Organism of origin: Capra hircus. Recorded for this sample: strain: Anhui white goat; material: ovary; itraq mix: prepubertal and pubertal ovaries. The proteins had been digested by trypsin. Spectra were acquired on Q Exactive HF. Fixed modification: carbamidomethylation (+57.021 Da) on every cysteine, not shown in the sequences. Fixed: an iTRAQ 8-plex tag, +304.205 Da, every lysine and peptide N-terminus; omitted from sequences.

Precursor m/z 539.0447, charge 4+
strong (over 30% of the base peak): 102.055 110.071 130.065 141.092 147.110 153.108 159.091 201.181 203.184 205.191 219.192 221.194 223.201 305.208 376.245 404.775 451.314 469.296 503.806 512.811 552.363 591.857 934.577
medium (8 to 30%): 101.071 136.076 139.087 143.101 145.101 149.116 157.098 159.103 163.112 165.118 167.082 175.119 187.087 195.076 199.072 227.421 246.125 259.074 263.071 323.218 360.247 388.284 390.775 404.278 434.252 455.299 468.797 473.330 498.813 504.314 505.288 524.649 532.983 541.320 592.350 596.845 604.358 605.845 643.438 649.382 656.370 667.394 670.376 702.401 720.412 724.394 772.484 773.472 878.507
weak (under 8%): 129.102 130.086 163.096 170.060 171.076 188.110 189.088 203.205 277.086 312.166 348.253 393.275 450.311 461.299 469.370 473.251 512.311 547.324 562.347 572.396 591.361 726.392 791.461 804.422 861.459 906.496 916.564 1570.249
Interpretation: AKESWEM[+15.9949]DTK
Confidence: 99%
Next best: none close
PTMs: oxidation on M7
Error: -4.9 ppm
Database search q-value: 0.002
Residues whose order the peaks leave open: none
Fragment annotation: imm W at 159.091; y1 at 451.314; b3²⁺ at 469.296; b2²⁺ at 404.775; b4²⁺ at 512.811; b4-H2O²⁺ at 503.806; b1 at 376.245; cleaved tag at 305.208; imm E at 102.055; y2 at 552.363; b6²⁺ at 670.376; y3 at 667.394; b5²⁺ at 605.845; b5-H2O²⁺ at 596.845; y3-H2O at 649.382; a1 at 348.253